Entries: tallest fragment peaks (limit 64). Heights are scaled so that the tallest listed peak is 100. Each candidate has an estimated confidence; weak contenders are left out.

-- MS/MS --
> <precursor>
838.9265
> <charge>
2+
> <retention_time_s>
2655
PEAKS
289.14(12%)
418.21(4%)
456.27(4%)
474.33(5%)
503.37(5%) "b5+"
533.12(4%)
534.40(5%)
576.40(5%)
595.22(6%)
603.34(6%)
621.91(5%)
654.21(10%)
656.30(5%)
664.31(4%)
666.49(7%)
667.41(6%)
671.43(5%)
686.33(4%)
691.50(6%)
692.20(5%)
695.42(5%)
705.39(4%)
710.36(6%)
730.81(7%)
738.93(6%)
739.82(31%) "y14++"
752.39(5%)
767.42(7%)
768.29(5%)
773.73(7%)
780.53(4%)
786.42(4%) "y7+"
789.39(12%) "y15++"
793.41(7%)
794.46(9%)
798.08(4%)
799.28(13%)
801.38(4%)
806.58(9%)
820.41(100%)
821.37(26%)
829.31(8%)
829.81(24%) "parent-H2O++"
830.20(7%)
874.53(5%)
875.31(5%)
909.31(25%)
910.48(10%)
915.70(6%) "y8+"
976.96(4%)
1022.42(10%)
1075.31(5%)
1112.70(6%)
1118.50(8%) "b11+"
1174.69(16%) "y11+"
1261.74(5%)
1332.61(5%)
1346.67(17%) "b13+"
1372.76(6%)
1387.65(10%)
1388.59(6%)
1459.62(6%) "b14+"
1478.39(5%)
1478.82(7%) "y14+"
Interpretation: VVGSC[Carbamidomethyl]GSDEKVEVLAK, probability 0.99
Mods: carbamidomethylation on C5
Precursor error: -4.0 ppm
Intensity explained: 23%
Protein: Enoyl reductase (ER) domain-containing protein (AB1Y20_000093, A0AB34K769)
Organism: Prymnesium parvum
Order not shown by the fragments: G3-C5, G6-D8, K10-V11, E12-V13, A15-K16

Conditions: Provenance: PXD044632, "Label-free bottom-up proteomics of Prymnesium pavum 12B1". Source species: Prymnesium parvum. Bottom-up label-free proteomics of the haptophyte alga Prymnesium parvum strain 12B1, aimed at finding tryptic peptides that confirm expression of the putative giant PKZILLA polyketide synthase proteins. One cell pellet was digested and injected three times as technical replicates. The sample: strain: 12B1; material: lyophilized cell pellet; extract: tryptic peptides (urea/SDS lysate). Digestion enzyme: trypsin. Instrument = Orbitrap Fusion; fragmentation = CID. Fragments were measured at unit resolution, so match them within 0.5 m/z.